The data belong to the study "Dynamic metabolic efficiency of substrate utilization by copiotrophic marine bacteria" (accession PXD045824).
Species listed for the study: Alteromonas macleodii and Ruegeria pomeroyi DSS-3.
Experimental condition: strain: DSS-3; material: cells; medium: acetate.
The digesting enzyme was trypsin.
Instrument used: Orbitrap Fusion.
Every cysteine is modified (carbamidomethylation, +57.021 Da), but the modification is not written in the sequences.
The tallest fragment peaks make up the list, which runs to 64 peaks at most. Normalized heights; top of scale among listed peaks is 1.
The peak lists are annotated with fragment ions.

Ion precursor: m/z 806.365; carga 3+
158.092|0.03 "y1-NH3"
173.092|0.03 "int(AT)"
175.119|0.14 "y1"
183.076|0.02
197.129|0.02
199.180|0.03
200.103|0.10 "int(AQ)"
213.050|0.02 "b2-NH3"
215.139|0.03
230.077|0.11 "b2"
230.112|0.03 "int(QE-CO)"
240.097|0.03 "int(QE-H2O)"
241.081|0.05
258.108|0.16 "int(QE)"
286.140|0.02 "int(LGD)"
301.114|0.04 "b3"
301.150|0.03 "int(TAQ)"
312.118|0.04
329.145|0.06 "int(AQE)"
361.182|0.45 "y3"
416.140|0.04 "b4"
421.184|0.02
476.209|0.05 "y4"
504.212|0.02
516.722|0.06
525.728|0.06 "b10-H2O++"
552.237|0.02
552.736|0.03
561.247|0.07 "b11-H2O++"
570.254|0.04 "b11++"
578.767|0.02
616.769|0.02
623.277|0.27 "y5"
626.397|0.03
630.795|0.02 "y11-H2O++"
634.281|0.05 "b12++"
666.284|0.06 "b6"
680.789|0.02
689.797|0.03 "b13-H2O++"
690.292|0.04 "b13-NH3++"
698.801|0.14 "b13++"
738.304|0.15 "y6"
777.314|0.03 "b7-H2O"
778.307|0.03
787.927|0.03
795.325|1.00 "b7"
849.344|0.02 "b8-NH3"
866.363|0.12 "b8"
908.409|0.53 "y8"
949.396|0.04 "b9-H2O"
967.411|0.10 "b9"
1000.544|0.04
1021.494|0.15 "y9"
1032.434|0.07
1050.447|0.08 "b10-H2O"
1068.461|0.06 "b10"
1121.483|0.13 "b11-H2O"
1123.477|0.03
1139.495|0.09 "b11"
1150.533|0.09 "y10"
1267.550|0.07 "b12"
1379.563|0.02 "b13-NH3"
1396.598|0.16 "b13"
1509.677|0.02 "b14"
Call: DNADIHEATTAQEILGDFDGER, probability 99%
Molecular formula: C100H153N29O41
Monoisotopic mass: 2416.0779 Da
Matched intensity: 88%
Bond coverage: 17 of 21
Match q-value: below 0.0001
Source protein: Cysteine synthase B (cysK, Q5LR83)